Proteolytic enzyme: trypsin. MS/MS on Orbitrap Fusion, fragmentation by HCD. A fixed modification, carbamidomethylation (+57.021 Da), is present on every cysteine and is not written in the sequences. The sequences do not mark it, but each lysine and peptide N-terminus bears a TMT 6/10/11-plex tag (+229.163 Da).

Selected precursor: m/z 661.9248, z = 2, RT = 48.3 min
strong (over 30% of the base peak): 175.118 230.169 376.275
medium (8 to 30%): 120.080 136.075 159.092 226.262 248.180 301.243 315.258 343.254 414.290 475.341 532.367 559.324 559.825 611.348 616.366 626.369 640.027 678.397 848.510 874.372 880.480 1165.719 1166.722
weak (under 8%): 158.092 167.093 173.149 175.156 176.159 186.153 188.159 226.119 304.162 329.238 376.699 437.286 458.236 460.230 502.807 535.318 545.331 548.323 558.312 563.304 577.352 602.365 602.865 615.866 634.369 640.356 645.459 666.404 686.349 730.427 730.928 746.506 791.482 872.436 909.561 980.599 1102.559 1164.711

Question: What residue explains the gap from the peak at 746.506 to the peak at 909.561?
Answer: Spacing 163.055 -> tyrosine (Y), residue mass 163.063.

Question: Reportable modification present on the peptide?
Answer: None.

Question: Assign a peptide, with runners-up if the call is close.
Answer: LAYTLGVK
Confidence: 99%

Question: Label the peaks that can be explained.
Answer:
| m/z | ion |
|---|---|
| 376.275 | y1 +K |
| 475.341 | y2 +V |
| 532.367 | y3 +G |
| 645.459 | y4 +L |
| 746.506 | y5 +T |
| 909.561 | y6 +Y |
| 980.599 | y7 +A |
| 343.254 | b1 +L |
| 414.290 | b2 +A |
| 577.352 | b3 +Y |
| 678.397 | b4 +T |
| 791.482 | b5 +L |
| 848.510 | b6 +G |
| 315.258 | a1 |
| 136.075 | imm. Y |
| 230.169 | tag ion |

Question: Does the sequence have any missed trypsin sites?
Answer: Zero.